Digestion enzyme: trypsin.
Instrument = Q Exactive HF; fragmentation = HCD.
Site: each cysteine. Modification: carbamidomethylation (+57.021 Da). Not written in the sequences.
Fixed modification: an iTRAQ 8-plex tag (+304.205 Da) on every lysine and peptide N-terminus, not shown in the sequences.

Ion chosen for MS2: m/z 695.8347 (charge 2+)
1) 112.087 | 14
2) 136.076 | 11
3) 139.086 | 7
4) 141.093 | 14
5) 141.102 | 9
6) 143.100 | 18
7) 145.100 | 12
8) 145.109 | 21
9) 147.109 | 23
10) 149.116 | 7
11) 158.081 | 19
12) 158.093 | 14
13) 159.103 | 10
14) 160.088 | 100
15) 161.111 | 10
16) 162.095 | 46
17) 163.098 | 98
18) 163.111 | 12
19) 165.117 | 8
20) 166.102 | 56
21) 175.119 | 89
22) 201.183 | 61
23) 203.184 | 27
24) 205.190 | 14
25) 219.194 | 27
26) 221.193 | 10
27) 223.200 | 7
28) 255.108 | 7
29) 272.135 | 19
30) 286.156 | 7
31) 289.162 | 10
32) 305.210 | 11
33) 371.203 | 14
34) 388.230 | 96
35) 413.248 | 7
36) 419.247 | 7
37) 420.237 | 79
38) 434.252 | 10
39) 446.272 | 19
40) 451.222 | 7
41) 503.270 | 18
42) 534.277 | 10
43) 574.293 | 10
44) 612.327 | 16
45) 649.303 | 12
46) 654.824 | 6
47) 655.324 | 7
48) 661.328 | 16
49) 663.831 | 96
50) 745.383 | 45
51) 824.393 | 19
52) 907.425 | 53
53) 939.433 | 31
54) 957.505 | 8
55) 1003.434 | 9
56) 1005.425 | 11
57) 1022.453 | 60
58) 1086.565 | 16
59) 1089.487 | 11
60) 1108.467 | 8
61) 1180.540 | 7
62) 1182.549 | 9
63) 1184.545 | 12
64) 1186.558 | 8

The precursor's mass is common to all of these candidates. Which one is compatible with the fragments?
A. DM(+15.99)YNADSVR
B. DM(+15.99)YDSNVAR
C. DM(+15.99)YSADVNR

DM(+15.99)YSADVNR (C). Counting the matched b and y ions gives 4 for A, 4 for B and 8 for C.

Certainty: fairly high, 90%
Explained peaks:
* 112.087 = R-NH3 immonium
* 136.076 = Y immonium
* 158.093 = y1-NH3+
* 175.119 = y1+
* 272.135 = y2-NH3+
* 289.162 = y2+
* 305.210 = tag ion
* 371.203 = y3-NH3+
* 388.230 = y3+
* 420.237 = b1+
* 574.293 = y5+
* 661.328 = y6+
* 663.831 = prec-CH4SO++
* 824.393 = y7+
* 907.425 = y8-CH4SO+
* 939.433 = b6-CH4SO+
* 1003.434 = b6+